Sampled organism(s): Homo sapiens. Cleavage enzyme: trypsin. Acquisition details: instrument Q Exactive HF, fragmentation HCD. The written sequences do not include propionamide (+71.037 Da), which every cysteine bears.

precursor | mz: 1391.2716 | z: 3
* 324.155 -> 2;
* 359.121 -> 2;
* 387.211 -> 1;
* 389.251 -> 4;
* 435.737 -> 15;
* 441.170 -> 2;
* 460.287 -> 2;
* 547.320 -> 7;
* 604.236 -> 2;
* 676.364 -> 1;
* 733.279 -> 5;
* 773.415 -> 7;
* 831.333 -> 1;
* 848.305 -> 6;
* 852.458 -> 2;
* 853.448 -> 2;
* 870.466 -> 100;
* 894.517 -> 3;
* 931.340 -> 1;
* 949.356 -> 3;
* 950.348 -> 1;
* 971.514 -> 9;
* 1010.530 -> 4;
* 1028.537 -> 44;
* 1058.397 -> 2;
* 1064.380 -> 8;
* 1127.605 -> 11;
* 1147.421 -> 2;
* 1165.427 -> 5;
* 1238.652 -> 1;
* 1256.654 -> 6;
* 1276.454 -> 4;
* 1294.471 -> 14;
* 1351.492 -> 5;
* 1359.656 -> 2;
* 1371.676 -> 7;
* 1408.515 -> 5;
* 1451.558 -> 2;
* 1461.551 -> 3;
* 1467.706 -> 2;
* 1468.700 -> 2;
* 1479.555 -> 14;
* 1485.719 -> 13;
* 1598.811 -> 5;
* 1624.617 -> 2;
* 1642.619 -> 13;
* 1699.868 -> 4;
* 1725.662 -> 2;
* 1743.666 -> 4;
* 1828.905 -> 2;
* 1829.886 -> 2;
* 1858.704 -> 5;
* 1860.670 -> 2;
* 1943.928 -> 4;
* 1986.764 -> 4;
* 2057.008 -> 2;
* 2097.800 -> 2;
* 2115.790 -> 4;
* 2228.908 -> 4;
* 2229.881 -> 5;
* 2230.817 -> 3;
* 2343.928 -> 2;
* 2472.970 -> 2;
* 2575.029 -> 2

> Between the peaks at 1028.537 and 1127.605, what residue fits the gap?
The residue matching the gap of 99.068 is valine (V), residue mass 99.068.

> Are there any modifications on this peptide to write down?
Modifications to report: none.

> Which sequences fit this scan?
HTSDYEDTDTEGGAYTDQELDETLNDEVGTPPESAITR
Match confidence: secure
Close rivals: none

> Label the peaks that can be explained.
int PPE = 324.155, int NDE = 359.121, y7++ = 387.211, y3+ = 389.251, y8++ = 435.737, b4+ = 441.170, y4+ = 460.287, y5+ = 547.320, b5+ = 604.236, y6+ = 676.364, b6+ = 733.279, y7+ = 773.415, b7+ = 848.305, y8-H2O+ = 852.458, y8-NH3+ = 853.448, y8+ = 870.466, b8-H2O+ = 931.340, b8+ = 949.356, y9+ = 971.514, y10-H2O+ = 1010.530, y10+ = 1028.537, b19++ = 1058.397, b9+ = 1064.380, y11+ = 1127.605, b10-H2O+ = 1147.421, b10+ = 1165.427, y12-H2O+ = 1238.652, y12+ = 1256.654, b11-H2O+ = 1276.454, b11+ = 1294.471, b12+ = 1351.492, y13+ = 1371.676, b13+ = 1408.515, a14+ = 1451.558, b14-H2O+ = 1461.551, y14-H2O+ = 1467.706, y14-NH3+ = 1468.700, b14+ = 1479.555, y14+ = 1485.719, y15+ = 1598.811, b15-H2O+ = 1624.617, b15+ = 1642.619, y16+ = 1699.868, b16-H2O+ = 1725.662, b16+ = 1743.666, y17+ = 1828.905, b17+ = 1858.704, y18+ = 1943.928, b18+ = 1986.764, y19+ = 2057.008, b19-H2O+ = 2097.800, b19+ = 2115.790, b21+ = 2343.928, b22+ = 2472.970